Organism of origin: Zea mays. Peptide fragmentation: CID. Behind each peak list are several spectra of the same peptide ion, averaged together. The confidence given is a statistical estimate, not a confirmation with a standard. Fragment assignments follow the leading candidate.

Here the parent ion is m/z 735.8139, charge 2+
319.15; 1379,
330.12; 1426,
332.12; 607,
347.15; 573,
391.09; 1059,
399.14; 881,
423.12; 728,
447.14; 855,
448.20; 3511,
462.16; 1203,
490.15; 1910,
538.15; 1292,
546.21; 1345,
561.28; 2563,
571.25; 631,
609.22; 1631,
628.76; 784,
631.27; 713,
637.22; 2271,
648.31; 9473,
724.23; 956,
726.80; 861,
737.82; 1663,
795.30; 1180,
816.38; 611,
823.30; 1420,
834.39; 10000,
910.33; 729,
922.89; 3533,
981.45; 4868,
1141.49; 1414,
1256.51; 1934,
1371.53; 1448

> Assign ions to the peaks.
319.15 = y3, 330.12 = b3, 391.09 = int DDC(cam), 423.12 = int DC(cam)F, 448.20 = y4, 462.16 = a4, 490.15 = b4, 538.15 = int DDC(cam)F, 561.28 = y5, 571.25 = y9²⁺, 609.22 = a5, 628.76 = y10²⁺, 637.22 = b5, 648.31 = y6, 726.80 = precursor-H2O²⁺, 795.30 = a6, 816.38 = y7-H2O, 823.30 = b6, 834.39 = y7, 910.33 = b7, 981.45 = y8, 1141.49 = y9, 1256.51 = y10, 1371.53 = y11

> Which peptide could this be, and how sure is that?
VDDC(cam)FWSIEDGK
Confidence: 0.99

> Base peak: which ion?
You are looking at y7 at m/z 834.39, which corresponds to the last 7 residues (WSIEDGK), charge 1+.

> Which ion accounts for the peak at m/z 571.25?
m/z 571.25: y9²⁺, the last 9 residues (CFWSIEDGK), charge 2+.